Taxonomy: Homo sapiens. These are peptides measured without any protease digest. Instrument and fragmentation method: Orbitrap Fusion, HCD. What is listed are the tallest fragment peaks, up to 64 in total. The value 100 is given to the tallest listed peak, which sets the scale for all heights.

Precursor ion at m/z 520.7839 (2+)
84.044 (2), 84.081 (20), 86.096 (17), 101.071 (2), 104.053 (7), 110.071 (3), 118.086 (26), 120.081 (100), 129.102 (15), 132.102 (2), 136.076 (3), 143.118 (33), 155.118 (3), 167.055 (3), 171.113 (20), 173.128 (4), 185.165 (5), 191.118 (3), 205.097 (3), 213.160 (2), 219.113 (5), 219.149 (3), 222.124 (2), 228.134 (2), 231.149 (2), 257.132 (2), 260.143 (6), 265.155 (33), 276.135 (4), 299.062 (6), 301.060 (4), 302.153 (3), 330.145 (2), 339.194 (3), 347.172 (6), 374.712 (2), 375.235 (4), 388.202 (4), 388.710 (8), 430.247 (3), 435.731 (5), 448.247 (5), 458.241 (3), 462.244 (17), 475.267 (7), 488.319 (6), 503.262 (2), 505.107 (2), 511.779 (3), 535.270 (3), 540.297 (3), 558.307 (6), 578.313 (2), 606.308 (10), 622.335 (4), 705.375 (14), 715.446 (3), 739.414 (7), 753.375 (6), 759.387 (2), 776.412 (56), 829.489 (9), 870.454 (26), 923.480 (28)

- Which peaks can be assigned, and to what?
  118.086 (y1), 265.155 (y2), 739.414 (y6), 870.454 (y7), 435.731 (y7++), 171.113 (b2), 302.153 (b3), 430.247 (b4), 558.307 (b5), 705.375 (b6), 776.412 (b7), 388.710 (b7++), 923.480 (b8), 462.244 (b8++), 540.297 (b5-H2O), 759.387 (b7-NH3), 143.118 (a2), 511.779 (prec-H2O++), 191.118 (internal FA-CO), 219.113 (internal FA), 260.143 (internal MK), 276.135 (internal QF), 347.172 (internal QFA), 388.202 (internal MKQ), 475.267 (internal KQFA), 535.270 (internal MKQF), 84.044 (immonium Q-NH3), 84.081 (immonium K-NH3), 101.071 (immonium Q), 104.053 (immonium M), 120.081 (immonium F)

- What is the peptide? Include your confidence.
  1) AVMKQFAFV - confident, 99%
Probably mixed in: VLNNLISRI, 2+, precursor 521.32. Ions: 132.102 (y1), 213.160 (b2), 375.235 (y3), 488.319 (y4), 715.446 (y6), 829.489 (y7)